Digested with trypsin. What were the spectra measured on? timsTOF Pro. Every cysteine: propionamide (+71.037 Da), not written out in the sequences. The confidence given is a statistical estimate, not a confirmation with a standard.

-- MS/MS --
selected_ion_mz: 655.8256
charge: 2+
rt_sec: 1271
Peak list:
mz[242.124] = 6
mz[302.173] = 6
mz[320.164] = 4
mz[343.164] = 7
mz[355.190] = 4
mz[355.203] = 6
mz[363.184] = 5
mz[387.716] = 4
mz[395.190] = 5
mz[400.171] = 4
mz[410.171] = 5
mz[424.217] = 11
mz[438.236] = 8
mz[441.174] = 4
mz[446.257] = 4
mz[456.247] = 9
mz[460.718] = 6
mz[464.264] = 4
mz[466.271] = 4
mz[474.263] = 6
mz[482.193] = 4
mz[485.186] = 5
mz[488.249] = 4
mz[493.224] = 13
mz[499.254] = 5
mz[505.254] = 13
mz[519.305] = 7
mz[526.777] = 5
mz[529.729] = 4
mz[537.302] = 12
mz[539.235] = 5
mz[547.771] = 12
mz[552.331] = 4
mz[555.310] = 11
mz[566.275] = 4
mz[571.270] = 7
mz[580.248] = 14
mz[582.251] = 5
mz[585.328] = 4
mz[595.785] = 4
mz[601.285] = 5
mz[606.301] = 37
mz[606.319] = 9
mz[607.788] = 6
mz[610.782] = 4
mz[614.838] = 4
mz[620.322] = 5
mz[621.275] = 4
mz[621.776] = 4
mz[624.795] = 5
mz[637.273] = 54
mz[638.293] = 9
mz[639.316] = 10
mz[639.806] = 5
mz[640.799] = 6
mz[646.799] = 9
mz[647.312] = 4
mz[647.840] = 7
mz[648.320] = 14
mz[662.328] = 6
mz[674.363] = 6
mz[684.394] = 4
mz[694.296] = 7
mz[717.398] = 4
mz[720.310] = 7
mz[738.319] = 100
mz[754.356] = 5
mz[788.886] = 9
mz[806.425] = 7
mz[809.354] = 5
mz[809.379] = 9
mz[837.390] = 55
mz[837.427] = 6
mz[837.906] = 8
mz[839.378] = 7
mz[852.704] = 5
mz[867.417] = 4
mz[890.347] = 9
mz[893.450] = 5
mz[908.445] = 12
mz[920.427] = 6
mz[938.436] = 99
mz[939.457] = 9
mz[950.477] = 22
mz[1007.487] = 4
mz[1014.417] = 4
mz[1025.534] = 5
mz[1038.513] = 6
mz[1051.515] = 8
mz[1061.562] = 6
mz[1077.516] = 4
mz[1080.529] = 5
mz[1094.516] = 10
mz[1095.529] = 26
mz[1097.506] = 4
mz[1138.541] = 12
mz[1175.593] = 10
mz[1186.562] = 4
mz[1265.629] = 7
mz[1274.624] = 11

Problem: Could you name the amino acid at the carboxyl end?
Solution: Arginine (R).

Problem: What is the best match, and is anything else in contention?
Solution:
1. ATSITVTGSGSCR | 99%

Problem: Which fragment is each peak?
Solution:
internal TSI: 302.173
b4-H2O: 355.203
b5-H2O: 456.247
y9-H2O++: 460.718
b5: 474.263
y4: 493.224
b6-H2O: 555.310
y5: 580.248
y6: 637.273
p-NH3++: 647.312
b7: 674.363
y7-H2O: 720.310
y7: 738.319
y8: 837.390
y9-H2O: 920.427
y9: 938.436
y10: 1051.515
y11: 1138.541

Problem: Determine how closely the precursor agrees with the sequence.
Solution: The calculated m/z comes out at 655.8221, for an error of +5.4 ppm.